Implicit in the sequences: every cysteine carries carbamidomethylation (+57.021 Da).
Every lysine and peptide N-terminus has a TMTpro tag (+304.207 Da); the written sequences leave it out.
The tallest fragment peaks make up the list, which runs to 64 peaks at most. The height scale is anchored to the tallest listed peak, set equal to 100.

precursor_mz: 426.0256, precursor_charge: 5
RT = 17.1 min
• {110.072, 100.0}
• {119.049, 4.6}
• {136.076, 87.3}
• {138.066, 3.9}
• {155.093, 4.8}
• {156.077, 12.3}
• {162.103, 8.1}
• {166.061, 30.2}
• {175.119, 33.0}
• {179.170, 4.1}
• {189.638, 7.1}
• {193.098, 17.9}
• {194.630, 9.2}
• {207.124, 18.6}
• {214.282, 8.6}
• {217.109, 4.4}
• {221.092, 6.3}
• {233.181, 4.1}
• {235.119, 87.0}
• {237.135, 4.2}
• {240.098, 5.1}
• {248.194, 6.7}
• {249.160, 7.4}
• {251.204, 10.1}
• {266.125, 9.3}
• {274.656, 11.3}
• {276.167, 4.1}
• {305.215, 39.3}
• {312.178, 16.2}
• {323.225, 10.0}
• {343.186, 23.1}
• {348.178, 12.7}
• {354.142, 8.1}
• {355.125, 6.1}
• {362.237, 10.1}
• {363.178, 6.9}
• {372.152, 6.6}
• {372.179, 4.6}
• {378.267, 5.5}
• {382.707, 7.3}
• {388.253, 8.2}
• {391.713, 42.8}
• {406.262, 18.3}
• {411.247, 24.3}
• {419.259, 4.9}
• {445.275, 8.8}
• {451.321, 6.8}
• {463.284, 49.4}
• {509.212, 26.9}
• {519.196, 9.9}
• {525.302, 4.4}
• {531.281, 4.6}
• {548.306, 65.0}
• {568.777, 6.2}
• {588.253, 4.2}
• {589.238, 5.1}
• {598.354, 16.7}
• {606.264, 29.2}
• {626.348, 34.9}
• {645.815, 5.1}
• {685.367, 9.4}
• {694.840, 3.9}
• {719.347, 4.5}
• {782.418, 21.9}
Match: TGYLPHQQDPHHVHR (confidence 0.99)
PTMs: only the fixed ones | Chemical formula: C88[13C]7H141N29[15N]2O25 | Calculated mass: 2125.0890 Da | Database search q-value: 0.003 | Species: Homo sapiens | Cleavage: one end was not made by the enzyme | Order not shown by the fragments: L4-P5, H6-D9
Peak assignments:
  110.07 imm. H
  136.08 imm. Y
  175.12 y1
  193.10 internal-GY-28
  207.12 internal-PH-28
  221.09 internal-GY
  235.12 internal-PH
  237.14 internal-HV
  266.13 internal-HQ
  274.66 y4^2
  305.22 tag ion
  312.18 y2
  343.19 y5^2
  363.18 internal-PHQ
  372.15 internal-QQD
  372.18 internal-PHH
  378.27 a1
  391.71 y6^2
  406.26 b1
  411.25 y3
  445.28 b2-18
  463.28 b2
  509.21 internal-HQQD
  531.28 y4-17
  548.31 y4
  568.78 y9-17^2
  598.35 a3
  606.26 internal-PHQQD
  626.35 b3
  645.82 y10^2
  685.37 y5
  782.42 y6

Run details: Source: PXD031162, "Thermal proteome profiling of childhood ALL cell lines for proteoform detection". Derived from Homo sapiens. Conditions of this sample: material: cells; health: childhood B cell precursor acute lymphoblastic leukemia; extract: soluble protein after heat treatment; fraction: 55. Digestion of the proteins employed trypsin. How were the spectra acquired? On Q Exactive HF, using HCD.